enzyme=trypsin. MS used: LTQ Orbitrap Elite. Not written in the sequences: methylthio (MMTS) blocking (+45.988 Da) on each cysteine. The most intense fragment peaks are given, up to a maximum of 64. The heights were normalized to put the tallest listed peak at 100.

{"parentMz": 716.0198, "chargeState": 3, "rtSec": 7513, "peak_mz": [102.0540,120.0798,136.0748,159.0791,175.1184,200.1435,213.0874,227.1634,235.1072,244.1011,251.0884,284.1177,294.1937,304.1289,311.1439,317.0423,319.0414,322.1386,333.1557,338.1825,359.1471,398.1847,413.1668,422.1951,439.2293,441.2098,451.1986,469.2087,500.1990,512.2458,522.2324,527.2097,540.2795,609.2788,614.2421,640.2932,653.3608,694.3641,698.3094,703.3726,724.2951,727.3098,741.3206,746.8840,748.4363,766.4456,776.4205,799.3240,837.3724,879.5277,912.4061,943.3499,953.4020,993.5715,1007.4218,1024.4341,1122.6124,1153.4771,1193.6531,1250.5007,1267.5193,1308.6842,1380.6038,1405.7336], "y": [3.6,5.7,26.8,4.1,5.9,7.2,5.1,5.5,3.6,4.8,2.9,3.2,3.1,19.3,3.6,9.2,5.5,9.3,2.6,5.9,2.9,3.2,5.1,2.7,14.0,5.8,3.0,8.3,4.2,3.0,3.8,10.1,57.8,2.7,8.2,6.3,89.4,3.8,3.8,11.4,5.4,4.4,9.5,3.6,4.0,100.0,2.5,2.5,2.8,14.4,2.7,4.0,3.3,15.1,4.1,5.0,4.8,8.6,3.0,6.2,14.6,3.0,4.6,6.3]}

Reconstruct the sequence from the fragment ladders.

The neutral mass is 2145.038 Da for the 3+ precursor at m/z 716.0198.

y ladder (C-terminus first), start = water + proton (19.018):
y1 175.1184: +156.1006 = R
y2 338.1825: +163.0641 = Y
y3 439.2293: +101.0468 = T
y4 540.2795: +101.0502 = T
y5 653.3608: +113.0813 = L/I
y6 766.4456: +113.0848 = L/I
y7 879.5277: +113.0821 = L/I
y8 993.5715: +114.0438 = N
y9 1122.6124: +129.0409 = E
y10 1193.6531: +71.0407 = A
y11 1308.6842: +115.0311 = D
y12 1405.7336: +97.0494 = P
Step from the final y ion to the whole peptide (MH+): 740.31 = a gap that this step does not resolve

b ladder as read from the N-terminus, with a proton (1.007) as the base:
b2 159.0791: +158.0718 = perhaps A + S, or G + T (order unknown)
b3 322.1386: +163.0595 = Y
b4 469.2087: +147.0701 = F
b 741.3206: +272.1119 = a gap that this step does not resolve
b 953.4020: +212.0814 = perhaps D + P (order unknown)
b 1024.4341: +71.0321 = A
b 1153.4771: +129.0430 = E
b 1267.5193: +114.0422 = N
b 1380.6038: +113.0845 = L/I

Putting the steps together: [158.0718 Da]YF[272.1119 Da]PDAENLLLTTYR. This is not a full sequence. Each L may be isoleucine.

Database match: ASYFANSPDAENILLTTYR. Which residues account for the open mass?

AS weighs 158.069, for the gap of 158.0718.
ANS weighs 272.112, for the gap of 272.1119.
Its calculated mass is 2145.038 Da, and the precursor gives 2145.038.

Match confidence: 99%
Fragment assignments: 102.0540 [Imm-E], 120.0798 [Imm-F], 136.0748 [Imm-Y], 159.0791 [b2], 175.1184 [y1], 213.0874 [internal-PD], 304.1289 [b3-H2O], 322.1386 [b3], 333.1557 [internal-FAN], 338.1825 [y2], 413.1668 [internal-PDAE], 439.2293 [y3], 441.2098 [a4], 451.1986 [b4-H2O], 469.2087 [b4], 522.2324 [b5-H2O], 527.2097 [internal-PDAEN], 540.2795 [y4], 640.2932 [internal-PDAENI], 653.3608 [y5], 694.3641 [y12-H2O++], 703.3726 [y12++], 724.2951 [b7-NH3], 741.3206 [b7], 746.8840 [y13++], 748.4363 [y6-H2O], 766.4456 [y6], 879.5277 [y7], 953.4020 [b9], 993.5715 [y8], 1024.4341 [b10], 1122.6124 [y9], 1153.4771 [b11], 1193.6531 [y10], 1250.5007 [b12-NH3], 1267.5193 [b12], 1308.6842 [y11], 1380.6038 [b13], 1405.7336 [y12]